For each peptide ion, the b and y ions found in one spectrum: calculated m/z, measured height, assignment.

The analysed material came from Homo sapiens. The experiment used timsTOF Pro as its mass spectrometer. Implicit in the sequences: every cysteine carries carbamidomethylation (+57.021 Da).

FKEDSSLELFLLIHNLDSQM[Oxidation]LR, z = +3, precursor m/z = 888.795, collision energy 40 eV
BEGIN PEAKS
276.171	64 = b2
405.213	55 = b3
468.719	48 = b8 2+
520.240	57 = b4
525.261	100 = b9 2+
563.297	38 = y4
565.275	63 = y9 2+
607.272	18 = b5
621.817	54 = y10 2+
650.329	59 = y5
655.337	41 = b11 2+
678.359	72 = y11 2+
694.304	35 = b6
711.879	46 = b12 2+
734.901	63 = y12 2+
765.356	35 = y6
807.388	33 = b7
808.435	31 = y13 2+
864.977	49 = y14 2+
878.440	56 = y7
893.972	23 = b15 2+
929.498	19 = y15 2+
936.431	25 = b8
992.483	17 = y8
1008.028	34 = b17 2+
1029.556	9 = y17 2+
1049.515	24 = b9
1051.544	30 = b18 2+
1073.072	38 = y18 2+
1115.573	40 = b19 2+
1129.542	32 = y9
1130.586	33 = y19 2+
1195.107	74 = y20 2+
1196.583	20 = b10
1242.626	23 = y10
1309.667	9 = b11
1535.836	16 = b13
END PEAKS

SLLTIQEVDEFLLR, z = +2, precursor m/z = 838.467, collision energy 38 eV
BEGIN PEAKS
201.123	67 = b2
288.203	47 = y2
314.207	66 = b3
401.287	65 = y3
415.255	98 = b4
528.339	72 = b5
548.355	94 = y4
656.398	41 = b6
677.398	84 = y5
785.440	29 = b7
792.425	100 = y6
891.493	65 = y7
1020.536	16 = y8
1148.595	48 = y9
1261.679	13 = y10
1362.726	64 = y11
1475.810	50 = y12
END PEAKS

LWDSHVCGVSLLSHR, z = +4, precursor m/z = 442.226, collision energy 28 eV
BEGIN PEAKS
300.171	18 = b2
312.178	24 = y2
399.210	100 = y3
512.294	92 = y4
625.378	60 = y5
639.289	38 = b5
676.349	46 = y12 2+
684.342	45 = b12 2+
712.410	85 = y6
738.357	35 = b6
811.478	46 = y7
868.500	20 = y8
898.388	24 = b7
955.409	32 = b8
1028.531	43 = y9
END PEAKS

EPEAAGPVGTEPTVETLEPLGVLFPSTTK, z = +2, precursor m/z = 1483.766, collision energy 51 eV
BEGIN PEAKS
498.219	35 = b5
533.293	60 = y5
652.294	43 = b7
680.361	100 = y6
751.362	86 = b8
793.445	37 = y7
909.431	47 = b10
949.535	9 = y9
1038.474	39 = b11
1159.672	36 = y11
1502.846	10 = y14
END PEAKS

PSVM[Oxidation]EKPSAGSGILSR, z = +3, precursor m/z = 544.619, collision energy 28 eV
BEGIN PEAKS
262.151	35 = y2
431.196	100 = b4
544.258	11 = b11 2+
560.238	58 = b5
601.330	76 = y12 2+
674.848	95 = y13 2+
685.853	50 = b14 2+
688.333	39 = b6
689.394	77 = y7
724.382	89 = y14 2+
760.431	44 = y8
767.898	40 = y15 2+
847.463	43 = y9
872.418	46 = b8
944.516	44 = y10
1072.611	40 = y11
1201.654	25 = y12
END PEAKS

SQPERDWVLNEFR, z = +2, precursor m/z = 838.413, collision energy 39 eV
BEGIN PEAKS
216.098	76 = b2
313.151	39 = b3
322.187	60 = y2
442.193	57 = b4
451.230	46 = y3
565.273	40 = y4
678.357	29 = y5
713.321	100 = b6
963.505	51 = y7
998.469	91 = b8
1078.532	11 = y8
1111.553	25 = b9
1225.596	14 = b10
1354.639	11 = b11
1501.707	25 = b12
END PEAKS

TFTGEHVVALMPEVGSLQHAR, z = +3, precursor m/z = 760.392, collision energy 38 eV
BEGIN PEAKS
246.156	20 = y2
383.215	29 = y3
384.709	16 = y7 2+
407.193	20 = b4
434.243	20 = y8 2+
436.219	12 = b8 2+
471.738	27 = b9 2+
498.765	15 = y9 2+
511.274	25 = y4
528.280	14 = b10 2+
536.235	9 = b5
547.291	66 = y10 2+
612.811	20 = y11 2+
624.358	12 = y5
673.294	30 = b6
704.872	16 = y13 2+
711.390	14 = y6
768.411	100 = y7
772.362	26 = b7
867.480	30 = y8
871.431	9 = b8
936.991	12 = y17 2+
942.468	40 = b9
996.522	2 = y9
1055.552	26 = b10
1093.575	29 = y10
1186.593	9 = b11
1412.688	7 = b13
END PEAKS

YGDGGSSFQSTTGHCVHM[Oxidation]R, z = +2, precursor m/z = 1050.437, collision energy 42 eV
BEGIN PEAKS
322.154	75 = y2
718.312	88 = y5
899.353	51 = b9
912.393	44 = y7
986.385	100 = b10
1114.488	57 = y9
1201.520	46 = y10
END PEAKS

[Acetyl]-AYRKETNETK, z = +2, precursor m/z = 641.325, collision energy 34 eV
BEGIN PEAKS
248.160	11 = y2
433.219	11 = b3
491.246	21 = y4
592.294	100 = y5
690.357	23 = b5
721.336	8 = y6
791.405	32 = b6
849.431	26 = y7
1034.490	12 = b8
END PEAKS

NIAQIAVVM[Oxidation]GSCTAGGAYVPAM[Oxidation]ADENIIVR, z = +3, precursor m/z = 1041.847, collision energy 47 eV
BEGIN PEAKS
228.134	89 = b2
299.171	95 = b3
372.224	58 = y6 2+
387.271	72 = y3
427.230	96 = b4
540.314	75 = b5
574.292	39 = y10 2+
611.351	47 = b6
614.398	23 = y5
622.819	100 = y11 2+
672.353	21 = y12 2+
710.420	84 = b7
743.441	61 = y6
809.488	54 = b8
858.468	71 = y7
929.505	62 = y8
956.523	51 = b9
1013.545	30 = b10
1076.541	42 = y9
1100.577	45 = b11
1147.578	27 = y10
1244.630	27 = y11
1343.699	25 = y12
1361.655	73 = b13
1432.692	57 = b14
1489.714	36 = b15
END PEAKS

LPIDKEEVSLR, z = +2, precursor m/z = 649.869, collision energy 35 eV
BEGIN PEAKS
211.144	62 = b2
324.228	22 = b3
375.235	49 = y3
439.255	27 = b4
474.303	43 = y4
567.350	20 = b5
603.346	88 = y5
696.393	21 = b6
732.389	40 = y6
825.435	43 = b7
860.484	71 = y7
975.511	100 = y8
1011.536	32 = b9
1088.595	52 = y9
1124.620	19 = b10
1185.647	62 = y10
END PEAKS

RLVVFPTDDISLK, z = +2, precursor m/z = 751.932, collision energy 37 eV
BEGIN PEAKS
260.197	12 = y2
347.229	95 = y3
460.313	49 = y4
468.329	98 = b4
575.340	87 = y5
615.398	88 = b5
690.367	23 = y6
888.467	29 = y8
928.525	30 = b8
1035.536	22 = y9
1043.552	100 = b9
1156.636	49 = b10
1233.672	38 = y11
1243.668	22 = b11
1346.757	32 = y12
1356.752	11 = b12
END PEAKS